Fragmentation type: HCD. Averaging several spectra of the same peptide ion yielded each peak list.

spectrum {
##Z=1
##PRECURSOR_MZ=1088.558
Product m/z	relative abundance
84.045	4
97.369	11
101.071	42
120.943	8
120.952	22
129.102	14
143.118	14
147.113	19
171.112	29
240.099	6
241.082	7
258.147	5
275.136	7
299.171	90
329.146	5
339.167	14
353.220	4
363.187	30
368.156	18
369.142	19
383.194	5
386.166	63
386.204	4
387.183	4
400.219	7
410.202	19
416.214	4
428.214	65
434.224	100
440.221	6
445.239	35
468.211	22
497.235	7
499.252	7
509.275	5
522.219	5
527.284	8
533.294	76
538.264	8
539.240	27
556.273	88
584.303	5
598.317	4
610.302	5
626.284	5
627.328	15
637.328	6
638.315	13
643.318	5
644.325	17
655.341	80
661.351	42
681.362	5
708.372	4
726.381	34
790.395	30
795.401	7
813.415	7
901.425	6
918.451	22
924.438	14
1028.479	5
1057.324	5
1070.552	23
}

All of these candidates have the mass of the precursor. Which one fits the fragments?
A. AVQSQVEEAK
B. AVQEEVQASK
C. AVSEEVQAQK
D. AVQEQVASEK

AVQEQVASEK, candidate D. Series b and y, matched ions: 6 for A, 7 for B, 5 for C and 14 for D.

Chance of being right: 99%
Annotated peaks:
imm E-H2O	84.045
imm Q	101.071
y_1-H2O	129.102
a_2	143.118
y_1	147.113
b_2	171.112
y_2-H2O	258.147
b_3	299.171
y_3	363.187
int QEQ-H2O	368.156
int QEQ	386.166
int QVAS	386.204
int VASE	387.183
a_4	400.219
y_4-H2O	416.214
b_4	428.214
y_4	434.224
y_5	533.294
b_5-H2O	538.264
b_5	556.273
b_6-H2O	637.328
b_6-NH3	638.315
y_6-NH3	644.325
b_6	655.341
y_6	661.351
b_7-H2O	708.372
b_7	726.381
y_7	790.395
b_8-H2O	795.401
b_8	813.415
y_8-NH3	901.425
y_8	918.451
b_9-H2O	924.438
p-H2O	1070.552